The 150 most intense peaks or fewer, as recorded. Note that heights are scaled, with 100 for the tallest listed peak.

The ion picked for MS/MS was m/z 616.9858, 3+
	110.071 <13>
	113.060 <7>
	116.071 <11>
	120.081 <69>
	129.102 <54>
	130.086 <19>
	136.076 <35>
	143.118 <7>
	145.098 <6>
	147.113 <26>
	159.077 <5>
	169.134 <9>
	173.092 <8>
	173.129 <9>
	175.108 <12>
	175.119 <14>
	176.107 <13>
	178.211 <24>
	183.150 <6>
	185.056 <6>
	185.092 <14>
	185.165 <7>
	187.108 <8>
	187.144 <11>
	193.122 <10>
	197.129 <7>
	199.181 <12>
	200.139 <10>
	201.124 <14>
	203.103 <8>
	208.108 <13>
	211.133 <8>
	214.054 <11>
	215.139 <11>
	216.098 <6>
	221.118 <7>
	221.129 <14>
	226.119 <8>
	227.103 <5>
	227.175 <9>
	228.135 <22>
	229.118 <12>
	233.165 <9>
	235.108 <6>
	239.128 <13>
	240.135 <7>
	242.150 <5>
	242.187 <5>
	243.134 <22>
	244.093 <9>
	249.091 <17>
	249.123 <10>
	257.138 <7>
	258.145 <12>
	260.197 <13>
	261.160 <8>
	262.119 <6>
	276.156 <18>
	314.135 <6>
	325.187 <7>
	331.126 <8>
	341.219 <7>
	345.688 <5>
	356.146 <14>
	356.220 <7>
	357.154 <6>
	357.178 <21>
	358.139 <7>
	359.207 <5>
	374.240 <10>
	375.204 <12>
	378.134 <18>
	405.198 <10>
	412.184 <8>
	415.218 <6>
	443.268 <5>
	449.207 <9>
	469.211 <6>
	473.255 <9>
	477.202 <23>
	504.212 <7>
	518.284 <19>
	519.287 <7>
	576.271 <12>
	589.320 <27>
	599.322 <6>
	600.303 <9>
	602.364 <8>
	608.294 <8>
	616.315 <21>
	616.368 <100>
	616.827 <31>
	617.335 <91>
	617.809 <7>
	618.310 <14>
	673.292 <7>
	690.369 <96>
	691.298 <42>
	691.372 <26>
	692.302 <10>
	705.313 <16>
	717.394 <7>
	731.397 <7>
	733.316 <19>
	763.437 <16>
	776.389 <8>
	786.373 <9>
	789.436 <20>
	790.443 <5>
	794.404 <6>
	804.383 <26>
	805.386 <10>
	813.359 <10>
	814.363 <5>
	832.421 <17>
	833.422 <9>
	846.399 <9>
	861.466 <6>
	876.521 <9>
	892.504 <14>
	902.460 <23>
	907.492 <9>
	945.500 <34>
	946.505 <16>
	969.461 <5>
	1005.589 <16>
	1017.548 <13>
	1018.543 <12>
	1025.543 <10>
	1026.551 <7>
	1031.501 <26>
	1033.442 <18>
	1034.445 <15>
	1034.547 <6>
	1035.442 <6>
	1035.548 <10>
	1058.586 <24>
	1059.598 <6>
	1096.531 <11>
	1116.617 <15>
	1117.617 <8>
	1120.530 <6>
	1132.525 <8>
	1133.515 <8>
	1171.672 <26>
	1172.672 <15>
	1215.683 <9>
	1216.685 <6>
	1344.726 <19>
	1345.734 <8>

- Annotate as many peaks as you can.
  690.369,y6+
120.081,b3-H2O++
129.102,y1-H2O+
589.320,y5+
691.372,y6+ 13C
147.113,y1+
477.202,TM[+15.9949]EV internal
789.436,y7+
130.086,y1-NH3+
1344.726,y12+
518.284,y4+
276.156,y2+
378.134,TM[+15.9949]E internal
832.421,b8+
1116.617,y10+
1017.548,y9+
258.145,y2-H2O+
1018.543,y9+ 13C
405.198,y3+
833.422,b8+ 13C
1215.683,y11+
203.103,y3++
1345.734,y12+ 13C
1117.617,y10+ 13C
240.135,b3-NH3+
519.287,y4+ 13C
415.218,TAIE internal
1216.685,y11+ 13C
790.443,y7+ 13C
345.688,y6++

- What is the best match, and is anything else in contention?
  1. GAKTM[+15.9949]EVVDLVTAIEEK, very likely

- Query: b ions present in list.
  b8.